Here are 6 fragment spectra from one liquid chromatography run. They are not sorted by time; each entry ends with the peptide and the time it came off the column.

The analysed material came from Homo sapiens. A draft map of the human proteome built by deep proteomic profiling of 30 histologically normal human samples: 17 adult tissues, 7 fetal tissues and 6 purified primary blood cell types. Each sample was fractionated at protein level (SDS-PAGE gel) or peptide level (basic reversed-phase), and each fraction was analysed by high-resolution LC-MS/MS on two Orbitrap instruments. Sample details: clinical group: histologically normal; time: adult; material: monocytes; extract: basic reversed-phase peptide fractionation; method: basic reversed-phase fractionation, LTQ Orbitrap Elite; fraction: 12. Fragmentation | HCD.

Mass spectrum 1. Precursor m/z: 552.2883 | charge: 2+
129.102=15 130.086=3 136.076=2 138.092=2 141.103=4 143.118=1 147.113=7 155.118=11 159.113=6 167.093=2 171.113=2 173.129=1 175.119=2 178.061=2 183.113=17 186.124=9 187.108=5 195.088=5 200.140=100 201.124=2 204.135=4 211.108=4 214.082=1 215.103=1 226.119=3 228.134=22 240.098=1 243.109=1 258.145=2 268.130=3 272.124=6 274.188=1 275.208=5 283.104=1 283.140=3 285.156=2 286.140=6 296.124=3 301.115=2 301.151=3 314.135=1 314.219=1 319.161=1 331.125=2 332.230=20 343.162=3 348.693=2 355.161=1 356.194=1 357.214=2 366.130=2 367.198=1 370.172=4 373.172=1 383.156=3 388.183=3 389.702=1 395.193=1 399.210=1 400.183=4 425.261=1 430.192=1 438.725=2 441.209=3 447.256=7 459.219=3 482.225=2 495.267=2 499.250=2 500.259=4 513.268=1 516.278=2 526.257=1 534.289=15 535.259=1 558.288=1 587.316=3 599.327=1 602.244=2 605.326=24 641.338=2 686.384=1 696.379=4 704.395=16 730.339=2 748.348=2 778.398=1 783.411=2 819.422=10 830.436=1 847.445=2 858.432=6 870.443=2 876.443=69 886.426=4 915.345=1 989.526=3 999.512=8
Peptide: NLGDVASDGKK
Probability: 99%
Peak assignments: 129.102 -> y1-H2O, 130.086 -> y1-NH3, 143.118 -> int(LG-CO), 147.113 -> y1, 171.113 -> int(LG), 186.124 -> int(GK), 187.108 -> int(DV-CO), 200.140 -> a2, 211.108 -> b2-NH3, 215.103 -> int(DV), 228.134 -> b2, 258.145 -> int(VAS), 268.130 -> b3-NH3, 272.124 -> int(GDV), 275.208 -> y2, 285.156 -> b3, 286.140 -> int(LGD), 301.151 -> int(DGK), 314.219 -> y3-H2O, 331.125 -> int(ASDG), 332.230 -> y3, 343.162 -> int(GDVA), 373.172 -> int(DVAS), 383.156 -> b4-NH3, 388.183 -> int(SDGK), 400.183 -> b4, 438.725 -> y9^2, 447.256 -> y4, 482.225 -> b5-NH3, 495.267 -> y10^2, 499.250 -> b5, 516.278 -> y5-H2O, 534.289 -> y5, 587.316 -> y6-H2O, 605.326 -> y6, 686.384 -> y7-H2O, 704.395 -> y7, 819.422 -> y8, 858.432 -> y9-H2O, 876.443 -> y9, 989.526 -> y10
Retention time: 12.6 min

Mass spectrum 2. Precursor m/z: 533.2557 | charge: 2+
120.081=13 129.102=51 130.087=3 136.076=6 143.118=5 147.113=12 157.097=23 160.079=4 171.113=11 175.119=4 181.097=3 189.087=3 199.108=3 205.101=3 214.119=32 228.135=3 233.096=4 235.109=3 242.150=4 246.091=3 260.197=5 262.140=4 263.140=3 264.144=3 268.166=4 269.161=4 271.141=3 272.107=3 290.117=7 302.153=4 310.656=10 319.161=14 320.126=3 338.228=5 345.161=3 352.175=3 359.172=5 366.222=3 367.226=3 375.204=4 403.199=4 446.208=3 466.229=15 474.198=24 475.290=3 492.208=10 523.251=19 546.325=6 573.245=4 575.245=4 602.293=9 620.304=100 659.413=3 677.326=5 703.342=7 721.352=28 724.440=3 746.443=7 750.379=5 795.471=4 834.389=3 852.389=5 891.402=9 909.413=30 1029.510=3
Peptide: (+43.01)-LGMTPGFGDK
Probability: 99%
Peak assignments: 120.081 -> imm F, 129.102 -> a1, 130.087 -> y1-NH3, 147.113 -> y1, 157.097 -> b1, 171.113 -> int(TP-CO), 181.097 -> int(TP-H2O), 199.108 -> int(TP), 205.101 -> int(MT-CO), 214.119 -> b2, 233.096 -> int(MT), 262.140 -> y2, 272.107 -> int(GMT-H2O), 290.117 -> int(GMT), 310.656 -> y6^2, 319.161 -> y3, 320.126 -> int(FGD), 345.161 -> b3, 352.175 -> y7-H2O^2, 359.172 -> int(PGFG), 403.199 -> int(TPGF), 446.208 -> b4, 466.229 -> y4, 474.198 -> int(PGFGD), 523.251 -> y5, 602.293 -> y6-H2O, 620.304 -> y6, 703.342 -> y7-H2O, 721.352 -> y7, 834.389 -> y8-H2O, 852.389 -> y8, 891.402 -> y9-H2O, 909.413 -> y9
Retention time: 49.2 min

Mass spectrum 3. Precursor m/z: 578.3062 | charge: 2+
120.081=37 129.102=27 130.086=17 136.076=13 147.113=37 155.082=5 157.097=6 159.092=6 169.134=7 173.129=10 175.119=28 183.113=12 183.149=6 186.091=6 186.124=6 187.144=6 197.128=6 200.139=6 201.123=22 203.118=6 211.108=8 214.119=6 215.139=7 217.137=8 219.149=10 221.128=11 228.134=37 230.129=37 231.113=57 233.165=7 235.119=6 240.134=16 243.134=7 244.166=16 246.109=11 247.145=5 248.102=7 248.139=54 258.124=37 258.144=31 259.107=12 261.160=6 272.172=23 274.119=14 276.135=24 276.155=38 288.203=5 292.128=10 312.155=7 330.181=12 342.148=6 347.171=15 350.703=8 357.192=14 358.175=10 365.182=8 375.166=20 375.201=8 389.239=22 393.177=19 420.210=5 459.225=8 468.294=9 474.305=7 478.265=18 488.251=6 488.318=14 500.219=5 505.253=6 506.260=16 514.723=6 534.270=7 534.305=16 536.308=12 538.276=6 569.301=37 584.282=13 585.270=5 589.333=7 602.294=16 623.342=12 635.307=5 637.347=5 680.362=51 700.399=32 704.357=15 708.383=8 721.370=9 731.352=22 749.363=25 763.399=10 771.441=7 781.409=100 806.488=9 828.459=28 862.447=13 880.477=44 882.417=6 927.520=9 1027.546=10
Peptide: QFVTGSFIEK
Probability: 99%
Peak assignments: 120.081 -> imm F, 129.102 -> y1-H2O, 130.086 -> y1-NH3, 147.113 -> y1, 173.129 -> int(VT-CO), 183.113 -> int(VT-H2O), 201.123 -> int(VT), 215.139 -> int(IE-CO), 219.149 -> int(FV-CO), 233.165 -> int(FI-CO), 243.134 -> int(IE), 246.109 -> int(TGS), 247.145 -> int(FV), 248.139 -> a2, 258.124 -> b2-H2O, 258.144 -> y2-H2O, 259.107 -> b2-NH3, 261.160 -> int(FI), 274.119 -> int(GSF-H2O), 276.135 -> b2, 276.155 -> y2, 292.128 -> int(GSF), 357.192 -> b3-H2O, 358.175 -> b3-NH3, 375.201 -> b3, 389.239 -> y3, 393.177 -> int(TGSF), 459.225 -> b4-NH3, 536.308 -> y4, 569.301 -> precursor-H2O^2, 602.294 -> b6-H2O, 623.342 -> y5, 680.362 -> y6, 749.363 -> b7-H2O, 763.399 -> y7-H2O, 781.409 -> y7, 862.447 -> b8-H2O, 880.477 -> y8, 1027.546 -> y9
Retention time: 40.0 min

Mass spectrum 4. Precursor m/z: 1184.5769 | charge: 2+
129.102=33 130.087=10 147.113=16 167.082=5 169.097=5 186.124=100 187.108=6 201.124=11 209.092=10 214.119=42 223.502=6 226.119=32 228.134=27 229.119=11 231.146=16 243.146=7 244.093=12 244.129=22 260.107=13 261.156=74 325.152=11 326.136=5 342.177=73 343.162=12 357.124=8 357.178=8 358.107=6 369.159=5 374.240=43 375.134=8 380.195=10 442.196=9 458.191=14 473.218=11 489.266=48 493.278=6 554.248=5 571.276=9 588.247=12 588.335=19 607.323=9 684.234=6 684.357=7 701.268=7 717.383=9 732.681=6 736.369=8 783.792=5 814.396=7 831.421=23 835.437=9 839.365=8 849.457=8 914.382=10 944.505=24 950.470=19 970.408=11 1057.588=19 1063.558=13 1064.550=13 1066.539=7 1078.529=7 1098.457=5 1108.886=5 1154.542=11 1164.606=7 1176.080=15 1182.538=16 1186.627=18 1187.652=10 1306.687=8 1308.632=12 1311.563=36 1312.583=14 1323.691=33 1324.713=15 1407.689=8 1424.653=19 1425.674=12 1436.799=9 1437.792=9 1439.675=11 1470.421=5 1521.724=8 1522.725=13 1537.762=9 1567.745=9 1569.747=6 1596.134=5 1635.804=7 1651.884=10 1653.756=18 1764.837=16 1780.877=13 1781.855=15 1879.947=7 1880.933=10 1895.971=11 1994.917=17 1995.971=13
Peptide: NVQMDENTLHEILNEVDLNK
Probability: 99%
Peak assignments: 129.102 -> y1-H2O, 130.087 -> y1-NH3, 147.113 -> y1, 186.124 -> a2, 201.124 -> int(EV-CO), 214.119 -> b2, 228.134 -> int(VQ), 229.119 -> int(EV), 243.146 -> y2-H2O, 244.093 -> int(EN), 244.129 -> y2-NH3, 260.107 -> int(QM), 261.156 -> y2, 325.152 -> b3-NH3, 342.177 -> b3, 343.162 -> int(NEV), 357.178 -> int(LNE), 374.240 -> y3, 375.134 -> int(QMD), 380.195 -> int(LHE), 458.191 -> int(NEVD), 473.218 -> b4, 489.266 -> y4, 493.278 -> int(LHEI), 588.247 -> b5, 588.335 -> y5, 717.383 -> y6, 814.396 -> y7-NH3, 831.421 -> y7, 944.505 -> y8, 1057.588 -> y9, 1186.627 -> y10, 1311.563 -> b11, 1323.691 -> y11, 1424.653 -> b12, 1994.917 -> b17
Retention time: 68.6 min

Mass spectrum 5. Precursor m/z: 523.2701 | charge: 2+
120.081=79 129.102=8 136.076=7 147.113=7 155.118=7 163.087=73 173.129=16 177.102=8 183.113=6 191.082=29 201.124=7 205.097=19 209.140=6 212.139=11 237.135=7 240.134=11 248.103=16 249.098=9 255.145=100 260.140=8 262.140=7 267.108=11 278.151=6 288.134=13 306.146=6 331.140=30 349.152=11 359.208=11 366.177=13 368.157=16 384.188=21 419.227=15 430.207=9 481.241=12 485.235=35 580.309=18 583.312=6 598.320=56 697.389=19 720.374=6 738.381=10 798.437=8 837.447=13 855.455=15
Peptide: (+43.01)-FGTVLTEHV
Probability: 99%
Peak assignments: 120.081 -> imm F, 163.087 -> a1, 173.129 -> int(TV-CO), 183.113 -> int(TV-H2O), 191.082 -> b1, 201.124 -> int(TV), 237.135 -> y2-H2O, 248.103 -> b2, 249.098 -> int(EH-H2O), 255.145 -> y2, 267.108 -> int(EH), 331.140 -> b3-H2O, 349.152 -> b3, 366.177 -> y3-H2O, 368.157 -> int(TEH), 384.188 -> y3, 419.227 -> y8-H2O^2, 430.207 -> b4-H2O, 481.241 -> int(LTEH), 485.235 -> y4, 580.309 -> y5-H2O, 598.320 -> y5, 697.389 -> y6, 798.437 -> y7, 837.447 -> y8-H2O, 855.455 -> y8
Retention time: 65.8 min

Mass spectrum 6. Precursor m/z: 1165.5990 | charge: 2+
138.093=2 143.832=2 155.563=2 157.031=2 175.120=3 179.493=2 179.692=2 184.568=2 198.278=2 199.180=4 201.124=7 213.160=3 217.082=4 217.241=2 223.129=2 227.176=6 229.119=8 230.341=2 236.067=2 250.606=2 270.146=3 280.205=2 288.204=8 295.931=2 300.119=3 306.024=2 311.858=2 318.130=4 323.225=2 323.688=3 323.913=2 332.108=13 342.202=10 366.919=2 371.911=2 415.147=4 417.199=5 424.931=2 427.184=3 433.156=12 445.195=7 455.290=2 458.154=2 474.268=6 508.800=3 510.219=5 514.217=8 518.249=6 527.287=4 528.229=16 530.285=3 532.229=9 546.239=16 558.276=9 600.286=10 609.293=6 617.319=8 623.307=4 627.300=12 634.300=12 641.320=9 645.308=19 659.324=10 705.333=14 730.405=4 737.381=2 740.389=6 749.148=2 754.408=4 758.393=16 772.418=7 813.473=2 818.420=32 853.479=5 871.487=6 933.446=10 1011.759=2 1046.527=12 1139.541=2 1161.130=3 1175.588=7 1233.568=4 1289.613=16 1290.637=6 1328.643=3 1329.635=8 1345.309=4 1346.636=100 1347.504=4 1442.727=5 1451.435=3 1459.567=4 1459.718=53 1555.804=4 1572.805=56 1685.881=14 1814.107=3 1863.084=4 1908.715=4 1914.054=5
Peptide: VTSEDLILIGNELDLAC(+57.02)GERI
Probability: 99%
Peak assignments: 199.180 -> int(LI-CO), 201.124 -> b2, 217.082 -> int(SE), 227.176 -> int(LI), 229.119 -> int(DL), 270.146 -> b3-H2O, 288.204 -> y2, 300.119 -> int(TSE-H2O), 318.130 -> int(TSE), 332.108 -> int(SED), 342.202 -> int(DLI), 417.199 -> b4, 433.156 -> int(TSED), 445.195 -> int(SEDL), 455.290 -> int(DLIL), 474.268 -> y4, 514.217 -> b5-H2O, 532.229 -> b5, 617.319 -> a6, 627.300 -> b6-H2O, 634.300 -> y5, 645.308 -> b6, 705.333 -> y6, 740.389 -> b7-H2O, 758.393 -> b7, 818.420 -> y7, 853.479 -> b8-H2O, 871.487 -> b8, 933.446 -> y8, 1046.527 -> y9, 1175.588 -> y10, 1289.613 -> y11, 1328.643 -> y12-H2O, 1346.636 -> y12, 1459.718 -> y13, 1555.804 -> y14-NH3, 1572.805 -> y14, 1685.881 -> y15
Retention time: 73.7 min